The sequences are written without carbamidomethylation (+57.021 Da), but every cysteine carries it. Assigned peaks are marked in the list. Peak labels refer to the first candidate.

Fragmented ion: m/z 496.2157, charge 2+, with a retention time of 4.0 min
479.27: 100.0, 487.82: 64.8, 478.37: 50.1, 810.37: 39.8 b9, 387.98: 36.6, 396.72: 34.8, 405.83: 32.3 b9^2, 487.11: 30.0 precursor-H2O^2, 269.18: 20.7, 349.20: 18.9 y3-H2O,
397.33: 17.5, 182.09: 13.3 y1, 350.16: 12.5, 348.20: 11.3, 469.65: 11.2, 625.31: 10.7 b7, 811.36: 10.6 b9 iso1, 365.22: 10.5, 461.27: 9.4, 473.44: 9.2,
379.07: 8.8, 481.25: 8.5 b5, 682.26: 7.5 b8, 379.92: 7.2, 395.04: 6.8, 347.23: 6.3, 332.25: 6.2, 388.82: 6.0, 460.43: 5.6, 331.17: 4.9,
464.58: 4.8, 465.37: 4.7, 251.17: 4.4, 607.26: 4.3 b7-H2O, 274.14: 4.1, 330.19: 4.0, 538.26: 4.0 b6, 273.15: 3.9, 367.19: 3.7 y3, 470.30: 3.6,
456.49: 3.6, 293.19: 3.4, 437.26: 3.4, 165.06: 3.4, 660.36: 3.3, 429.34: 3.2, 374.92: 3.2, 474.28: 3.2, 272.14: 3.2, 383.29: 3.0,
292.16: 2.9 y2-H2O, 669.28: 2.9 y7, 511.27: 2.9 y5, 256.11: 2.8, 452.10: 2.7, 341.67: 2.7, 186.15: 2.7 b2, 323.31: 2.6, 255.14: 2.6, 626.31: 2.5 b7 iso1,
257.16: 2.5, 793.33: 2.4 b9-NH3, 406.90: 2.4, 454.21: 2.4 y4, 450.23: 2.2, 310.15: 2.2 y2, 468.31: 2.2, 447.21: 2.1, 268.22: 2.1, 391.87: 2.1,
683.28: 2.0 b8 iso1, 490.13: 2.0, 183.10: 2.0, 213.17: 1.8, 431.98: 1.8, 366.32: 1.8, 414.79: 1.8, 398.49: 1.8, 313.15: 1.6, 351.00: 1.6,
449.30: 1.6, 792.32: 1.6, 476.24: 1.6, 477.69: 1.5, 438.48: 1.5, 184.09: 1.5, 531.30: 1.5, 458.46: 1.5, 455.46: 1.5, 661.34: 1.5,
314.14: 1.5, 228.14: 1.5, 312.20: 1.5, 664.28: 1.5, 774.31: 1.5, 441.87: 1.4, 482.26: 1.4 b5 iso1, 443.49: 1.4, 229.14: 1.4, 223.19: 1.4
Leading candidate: GQHGTGSGQY (very strong, 99%)
Elemental formula: C40H58N14O16
Calculated mass: 990.4155 Da
Precursor error: +1.3 ppm
Intensity explained: 27%
Protein match: Filaggrin-2 (FLG2, Q5D862)

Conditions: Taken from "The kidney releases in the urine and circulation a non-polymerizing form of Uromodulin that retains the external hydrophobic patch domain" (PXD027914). Sample species: Homo sapiens. Sample conditions: method: Orbitrap Fusion Lumos, chymotrypsin digest, CID. Protein digestion was performed with chymotrypsin. Fragmented by CID. Fragment masses are of low resolution, good to about 0.5 m/z.